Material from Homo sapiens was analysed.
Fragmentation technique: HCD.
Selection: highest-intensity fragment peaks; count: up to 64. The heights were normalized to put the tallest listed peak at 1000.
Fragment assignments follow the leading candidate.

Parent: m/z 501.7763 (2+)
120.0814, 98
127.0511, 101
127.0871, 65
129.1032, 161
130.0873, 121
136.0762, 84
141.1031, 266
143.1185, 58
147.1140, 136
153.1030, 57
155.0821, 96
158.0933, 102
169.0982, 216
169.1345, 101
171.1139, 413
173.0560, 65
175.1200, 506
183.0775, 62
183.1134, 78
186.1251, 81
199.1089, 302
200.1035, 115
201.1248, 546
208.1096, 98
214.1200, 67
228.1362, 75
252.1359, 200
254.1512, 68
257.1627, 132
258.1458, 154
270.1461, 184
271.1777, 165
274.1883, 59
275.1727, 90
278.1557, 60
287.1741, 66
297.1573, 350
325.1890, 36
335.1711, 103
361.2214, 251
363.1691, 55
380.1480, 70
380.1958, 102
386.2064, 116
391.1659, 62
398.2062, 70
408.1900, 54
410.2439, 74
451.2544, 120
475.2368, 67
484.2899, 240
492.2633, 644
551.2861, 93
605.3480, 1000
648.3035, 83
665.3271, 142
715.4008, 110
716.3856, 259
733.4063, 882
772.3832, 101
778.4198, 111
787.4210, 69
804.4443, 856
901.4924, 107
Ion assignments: 141.10 internal-PA-CO, 158.09 y(1)-NH3, 169.10 internal-PA, 171.11 a(2), 175.12 y(1), 199.11 b(2), 200.10 internal-AQ, 252.14 b(3)-H2O, 257.16 y(2)-NH3, 270.15 b(3), 274.19 y(2), 297.16 internal-PAQ, 361.22 y(3), 380.20 b(4)-H2O, 398.21 b(4), 410.24 internal-PAQL, 451.25 y(8)²⁺, 475.24 y(4)-NH3, 492.26 y(4), 605.35 y(5), 715.40 y(6)-H2O, 716.39 y(6)-NH3, 733.41 y(6), 787.42 y(7)-NH3, 804.44 y(7), 901.49 y(8)
Candidate: TPAQLMSVR
Confidence in the match: 0.99
Elemental formula: C42H75N13O13S; Calculated monoisotopic mass: 1001.5328 Da; Precursor error: +5.2 ppm; Matched intensity: 65%; Bonds covered: 8 of 8; Source protein: Endonuclease/exonuclease/phosphatase family domain-containing protein 1 (EEPD1, Q7L9B9); Position in protein: 143-151; Neutral mass: 1001.538 Da; Stretches of unproven order: none